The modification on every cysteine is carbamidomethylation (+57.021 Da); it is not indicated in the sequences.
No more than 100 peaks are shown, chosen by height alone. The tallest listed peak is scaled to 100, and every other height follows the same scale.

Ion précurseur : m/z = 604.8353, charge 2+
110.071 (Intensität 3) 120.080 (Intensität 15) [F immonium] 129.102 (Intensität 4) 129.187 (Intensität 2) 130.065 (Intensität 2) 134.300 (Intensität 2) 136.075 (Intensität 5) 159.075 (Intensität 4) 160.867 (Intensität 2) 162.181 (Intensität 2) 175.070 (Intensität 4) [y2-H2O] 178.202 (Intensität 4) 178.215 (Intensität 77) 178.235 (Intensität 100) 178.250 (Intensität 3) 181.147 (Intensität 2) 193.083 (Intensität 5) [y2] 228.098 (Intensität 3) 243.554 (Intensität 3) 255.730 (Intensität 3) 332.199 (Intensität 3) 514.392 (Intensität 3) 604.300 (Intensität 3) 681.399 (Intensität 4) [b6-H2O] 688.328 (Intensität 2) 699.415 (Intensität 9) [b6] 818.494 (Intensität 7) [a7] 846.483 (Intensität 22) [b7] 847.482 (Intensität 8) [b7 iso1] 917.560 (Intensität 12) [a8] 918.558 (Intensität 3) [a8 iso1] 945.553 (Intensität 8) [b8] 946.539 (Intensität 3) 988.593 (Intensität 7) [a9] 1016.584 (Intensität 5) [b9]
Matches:
  RNILTTFVASS | 0.90
Calculated monoisotopic mass: 1207.6561 Da; Precursor error: -0.0 ppm; Intensity explained: 32%; Cleavages seen: 4 of 10; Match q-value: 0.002; Residues whose order the peaks leave open: R1-T6

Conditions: The sample under study is from Arabidopsis thaliana. Sample conditions: strain: Col-0; method: IP-MS, 140 min gradient, Orbitrap. The peptides come from proteins digested with trypsin. How were the ions fragmented? By HCD.